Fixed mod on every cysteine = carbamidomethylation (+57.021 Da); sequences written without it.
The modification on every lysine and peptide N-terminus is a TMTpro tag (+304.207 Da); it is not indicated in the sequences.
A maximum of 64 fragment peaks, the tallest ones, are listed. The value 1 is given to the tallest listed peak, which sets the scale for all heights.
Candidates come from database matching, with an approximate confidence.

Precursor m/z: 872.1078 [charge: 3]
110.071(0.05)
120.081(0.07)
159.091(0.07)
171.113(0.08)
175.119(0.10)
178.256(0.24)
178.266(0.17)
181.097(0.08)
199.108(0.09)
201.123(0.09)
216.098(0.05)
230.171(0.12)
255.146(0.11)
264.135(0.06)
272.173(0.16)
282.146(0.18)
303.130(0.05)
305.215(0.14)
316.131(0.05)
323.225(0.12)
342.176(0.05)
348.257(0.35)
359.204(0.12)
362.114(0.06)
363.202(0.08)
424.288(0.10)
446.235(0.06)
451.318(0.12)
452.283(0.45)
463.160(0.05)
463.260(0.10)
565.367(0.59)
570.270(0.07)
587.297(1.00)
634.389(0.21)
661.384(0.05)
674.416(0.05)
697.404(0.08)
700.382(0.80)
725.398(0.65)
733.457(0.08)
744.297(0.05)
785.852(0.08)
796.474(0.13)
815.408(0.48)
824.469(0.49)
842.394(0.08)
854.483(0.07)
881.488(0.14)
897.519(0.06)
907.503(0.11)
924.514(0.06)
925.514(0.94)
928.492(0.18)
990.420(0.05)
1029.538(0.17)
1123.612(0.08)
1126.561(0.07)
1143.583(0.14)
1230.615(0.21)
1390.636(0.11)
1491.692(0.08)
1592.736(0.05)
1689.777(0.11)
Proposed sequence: FICVTPTTCSNTIDLPMSPR (99%)
PTMs: only the fixed ones | Calculated mass: 2613.2926 Da | Share of listed intensity explained: 75% | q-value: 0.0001
Annotation: {"120.081": "F immonium", "171.113": "int TP-CO", "175.119": "y1", "181.097": "int TP-H2O", "199.108": "int TP", "201.123": "int VT", "216.098": "int NT", "255.146": "y2-NH3", "272.173": "y2", "303.130": "int SNT", "305.215": "tag ion", "316.131": "int PMS", "342.176": "y3-NH3", "359.204": "y3", "362.114": "int CSN", "424.288": "a1", "452.283": "b1", "463.160": "int TCSN", "565.367": "b2", "570.270": "y5-NH3", "587.297": "y5", "697.404": "a3", "700.382": "y6", "725.398": "b3", "796.474": "a4", "815.408": "y7", "824.469": "b4", "897.519": "a5", "907.503": "b5-H2O", "925.514": "b5", "928.492": "y8", "1029.538": "y9", "1123.612": "b7", "1126.561": "y10-NH3", "1143.583": "y10", "1230.615": "y11", "1390.636": "y12", "1491.692": "y13", "1592.736": "y14"}

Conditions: In terms of species, the sample is from Mus musculus. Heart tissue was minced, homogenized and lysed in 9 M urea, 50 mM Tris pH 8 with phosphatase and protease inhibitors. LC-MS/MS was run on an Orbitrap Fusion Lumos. Recorded for this sample: material: heart. Enzyme: trypsin. Mass spectrometer: Orbitrap Fusion Lumos. Fragmentation method: HCD.